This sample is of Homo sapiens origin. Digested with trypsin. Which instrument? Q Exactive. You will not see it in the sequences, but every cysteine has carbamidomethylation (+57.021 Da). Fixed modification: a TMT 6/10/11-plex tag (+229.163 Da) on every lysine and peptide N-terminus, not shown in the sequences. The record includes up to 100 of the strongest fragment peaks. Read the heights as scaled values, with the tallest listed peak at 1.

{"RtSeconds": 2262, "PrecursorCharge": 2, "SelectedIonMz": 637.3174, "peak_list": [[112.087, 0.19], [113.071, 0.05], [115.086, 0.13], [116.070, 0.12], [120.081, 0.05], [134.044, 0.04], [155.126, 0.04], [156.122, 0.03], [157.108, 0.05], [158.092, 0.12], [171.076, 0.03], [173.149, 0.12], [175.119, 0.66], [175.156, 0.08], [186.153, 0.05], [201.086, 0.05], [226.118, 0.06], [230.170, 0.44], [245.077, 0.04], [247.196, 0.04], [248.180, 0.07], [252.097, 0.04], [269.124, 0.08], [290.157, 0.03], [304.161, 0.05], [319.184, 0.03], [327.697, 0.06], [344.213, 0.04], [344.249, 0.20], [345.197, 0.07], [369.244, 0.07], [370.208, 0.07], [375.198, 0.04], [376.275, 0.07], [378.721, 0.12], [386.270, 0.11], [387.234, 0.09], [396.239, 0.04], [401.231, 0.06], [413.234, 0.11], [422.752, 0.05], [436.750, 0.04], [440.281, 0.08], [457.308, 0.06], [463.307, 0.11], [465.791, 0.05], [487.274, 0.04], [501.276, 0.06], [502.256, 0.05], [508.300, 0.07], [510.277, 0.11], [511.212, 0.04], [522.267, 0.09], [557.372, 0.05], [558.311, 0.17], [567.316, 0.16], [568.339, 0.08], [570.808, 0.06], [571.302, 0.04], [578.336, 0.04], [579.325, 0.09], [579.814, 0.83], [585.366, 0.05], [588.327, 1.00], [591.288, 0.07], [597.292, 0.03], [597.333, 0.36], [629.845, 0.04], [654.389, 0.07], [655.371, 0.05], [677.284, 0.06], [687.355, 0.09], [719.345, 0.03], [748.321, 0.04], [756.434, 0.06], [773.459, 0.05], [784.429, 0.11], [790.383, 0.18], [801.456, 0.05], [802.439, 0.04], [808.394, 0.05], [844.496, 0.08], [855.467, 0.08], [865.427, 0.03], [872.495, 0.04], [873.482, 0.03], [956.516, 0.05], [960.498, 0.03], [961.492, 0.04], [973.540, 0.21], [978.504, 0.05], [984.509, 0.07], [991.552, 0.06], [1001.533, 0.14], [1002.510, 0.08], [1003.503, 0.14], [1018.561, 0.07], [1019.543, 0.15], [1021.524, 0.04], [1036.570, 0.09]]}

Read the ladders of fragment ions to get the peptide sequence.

Precursor m/z 637.3174, charge 2+, neutral mass 1272.620 Da.

The y series is read from the C-terminus and starts from water plus a proton (19.018):
y1 175.119: +156.101 = R
y2 304.161: +129.042 = E
y3 375.198: +71.037 = A
y4 522.267: +147.069 = F
MH+ exceeds the last y ion by 751.36, corresponding to a gap of unknown composition

b series, N-terminal residue first, counted from a proton (1.007):
b1 386.270: +385.263 = R with the terminal +229.16
b2 457.308: +71.038 = A
b3 585.366: +128.058 = Q

The complement of y 522.267 lies 167.00 from b 585.366: S(+79.97)

The matched peptide is RAQS[+79.9663]FAER, calculated mass 1272.618 Da.

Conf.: confident, 99%
Fragment annotation:
* 112.087 = imm. R-NH3
* 120.081 = imm. F
* 157.108 = y1-H2O
* 158.092 = y1-NH3
* 175.119 = y1
* 230.170 = intact tag
* 304.161 = y2
* 327.697 = b4-H3PO4^2
* 375.198 = y3
* 386.270 = b1
* 401.231 = b5-H3PO4^2
* 436.750 = b6-H3PO4^2
* 440.281 = b2-NH3
* 457.308 = b2
* 501.276 = b7-H3PO4^2
* 522.267 = y4
* 557.372 = a3
* 568.339 = b3-NH3
* 585.366 = b3
* 588.327 = p-H3PO4^2
* 591.288 = y5-H3PO4
* 654.389 = b4-H3PO4
* 719.345 = y6-H3PO4
* 790.383 = y7-H3PO4
* 801.456 = b5-H3PO4
* 872.495 = b6-H3PO4
* 1001.533 = b7-H3PO4